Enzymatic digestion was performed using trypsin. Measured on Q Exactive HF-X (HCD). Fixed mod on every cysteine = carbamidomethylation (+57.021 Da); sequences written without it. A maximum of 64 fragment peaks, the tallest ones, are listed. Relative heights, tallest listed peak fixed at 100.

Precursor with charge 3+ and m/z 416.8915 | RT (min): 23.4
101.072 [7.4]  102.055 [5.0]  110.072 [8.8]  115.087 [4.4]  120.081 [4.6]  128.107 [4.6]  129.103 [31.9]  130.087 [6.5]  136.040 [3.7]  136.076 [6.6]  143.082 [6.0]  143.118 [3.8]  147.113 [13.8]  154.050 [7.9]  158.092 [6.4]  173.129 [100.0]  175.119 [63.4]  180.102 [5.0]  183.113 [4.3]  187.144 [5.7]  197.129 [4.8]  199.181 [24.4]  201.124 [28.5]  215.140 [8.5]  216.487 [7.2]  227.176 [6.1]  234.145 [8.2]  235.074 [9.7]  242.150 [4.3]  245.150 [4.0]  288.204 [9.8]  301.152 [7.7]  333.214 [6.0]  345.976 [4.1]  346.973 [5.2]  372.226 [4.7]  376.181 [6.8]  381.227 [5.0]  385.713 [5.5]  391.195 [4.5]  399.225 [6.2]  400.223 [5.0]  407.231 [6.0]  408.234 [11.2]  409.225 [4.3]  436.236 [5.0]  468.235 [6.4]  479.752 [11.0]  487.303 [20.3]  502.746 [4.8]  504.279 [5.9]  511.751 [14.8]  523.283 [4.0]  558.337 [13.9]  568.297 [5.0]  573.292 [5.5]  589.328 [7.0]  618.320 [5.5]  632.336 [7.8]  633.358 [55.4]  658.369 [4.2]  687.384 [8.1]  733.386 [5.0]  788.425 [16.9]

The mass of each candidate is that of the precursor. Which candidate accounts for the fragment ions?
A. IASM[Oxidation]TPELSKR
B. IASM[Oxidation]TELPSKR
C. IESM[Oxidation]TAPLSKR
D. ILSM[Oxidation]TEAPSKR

D, i.e. ILSM[Oxidation]TEAPSKR.

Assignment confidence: very strong, 99%
Fragment assignments: y1 175.12, y4 487.30, y5 558.34, y6 687.38, y7 788.43, y8 2+ 468.24, y9 2+ 511.75, y10 2+ 568.30, b2 227.18, y1-NH3 158.09, y7-H2O 2+ 385.71, y8-CH4SO 2+ 436.24, y9-CH4SO 2+ 479.75, y9-H2O 2+ 502.75, a2 199.18, immonium E 102.06